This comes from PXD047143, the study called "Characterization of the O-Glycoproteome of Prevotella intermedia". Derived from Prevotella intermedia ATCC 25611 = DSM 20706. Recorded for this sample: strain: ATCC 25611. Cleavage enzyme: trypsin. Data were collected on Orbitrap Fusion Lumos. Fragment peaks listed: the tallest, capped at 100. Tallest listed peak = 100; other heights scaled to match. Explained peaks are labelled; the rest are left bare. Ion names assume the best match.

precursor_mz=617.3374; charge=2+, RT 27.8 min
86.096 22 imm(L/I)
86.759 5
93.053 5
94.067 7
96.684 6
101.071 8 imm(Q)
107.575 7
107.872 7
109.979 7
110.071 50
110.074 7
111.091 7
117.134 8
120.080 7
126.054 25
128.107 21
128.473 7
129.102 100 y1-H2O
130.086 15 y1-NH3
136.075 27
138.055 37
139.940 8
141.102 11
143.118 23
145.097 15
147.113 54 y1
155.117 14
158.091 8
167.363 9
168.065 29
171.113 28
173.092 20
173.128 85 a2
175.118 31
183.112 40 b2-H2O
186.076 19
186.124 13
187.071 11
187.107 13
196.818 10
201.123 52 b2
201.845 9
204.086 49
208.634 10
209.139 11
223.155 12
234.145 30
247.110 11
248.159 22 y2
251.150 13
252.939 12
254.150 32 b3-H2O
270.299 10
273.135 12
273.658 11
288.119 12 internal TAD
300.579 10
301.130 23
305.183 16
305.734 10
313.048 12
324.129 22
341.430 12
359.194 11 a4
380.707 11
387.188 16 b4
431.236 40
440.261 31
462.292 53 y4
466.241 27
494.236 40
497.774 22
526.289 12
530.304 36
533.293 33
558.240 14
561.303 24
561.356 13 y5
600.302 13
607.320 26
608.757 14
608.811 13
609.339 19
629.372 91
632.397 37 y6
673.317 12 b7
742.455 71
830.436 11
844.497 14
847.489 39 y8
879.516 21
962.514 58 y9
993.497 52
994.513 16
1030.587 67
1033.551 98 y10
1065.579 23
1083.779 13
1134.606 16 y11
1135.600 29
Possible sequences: {"VTADSQAVTLTK": 0.99}
PTMs: none | Formula: C52H92N14O20 | Precursor mass error: -0.8 ppm | Share of listed intensity explained: 33% | Bond coverage: 9 of 11 | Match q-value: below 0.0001 | Residues whose order the peaks leave open: S5-Q6, T9-L10